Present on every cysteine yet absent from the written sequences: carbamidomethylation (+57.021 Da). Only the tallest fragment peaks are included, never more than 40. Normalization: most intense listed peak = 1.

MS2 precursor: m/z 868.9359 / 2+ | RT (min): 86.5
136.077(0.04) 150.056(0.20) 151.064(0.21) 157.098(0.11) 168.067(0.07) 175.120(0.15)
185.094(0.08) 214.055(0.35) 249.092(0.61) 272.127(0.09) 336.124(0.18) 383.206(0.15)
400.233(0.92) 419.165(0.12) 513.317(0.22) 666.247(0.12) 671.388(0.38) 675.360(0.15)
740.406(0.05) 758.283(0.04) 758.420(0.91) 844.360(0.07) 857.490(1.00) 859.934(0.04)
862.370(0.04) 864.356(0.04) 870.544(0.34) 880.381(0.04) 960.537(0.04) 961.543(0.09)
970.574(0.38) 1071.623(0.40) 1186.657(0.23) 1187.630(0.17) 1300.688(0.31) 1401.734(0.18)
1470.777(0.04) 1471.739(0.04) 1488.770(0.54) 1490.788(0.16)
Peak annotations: 175.12: y_1+ +R, 400.23: y_3+ +PQ, 513.32: y_4+ +L, 671.39: y_6+ +GT, 758.42: y_7+ +S, 857.49: y_8+ +V, 970.57: y_9+ +I, 1071.62: y_10+ +T, 1186.66: y_11+ +D, 1300.69: y_12+ +N, 1401.73: y_13+ +T, 1488.77: y_14+ +S, 249.09: b_2+ +TM[Oxidation], 336.12: b_3+ +S, 666.25: b_6+ +TND, 880.38: b_8+ +TI, 383.21: y_3-NH3+, 740.41: y_7-H2O+, 1470.78: y_14-H2O+, 1471.74: y_14-NH3+, 185.09: b_2-CH4SO+, 272.13: b_3-CH4SO+, 419.17: b_4-H2O+, 862.37: b_8-H2O+, 859.93: precursor-H2O++
Call: TM[Oxidation]STNDTIVSGTLPQR
Confidence in the match: very strong
Elemental formula: C70H121N21O28S | Calculated mass: 1735.8411 Da | Matched intensity: 78%

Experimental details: Biological source: Homo sapiens. Fragmentation: HCD.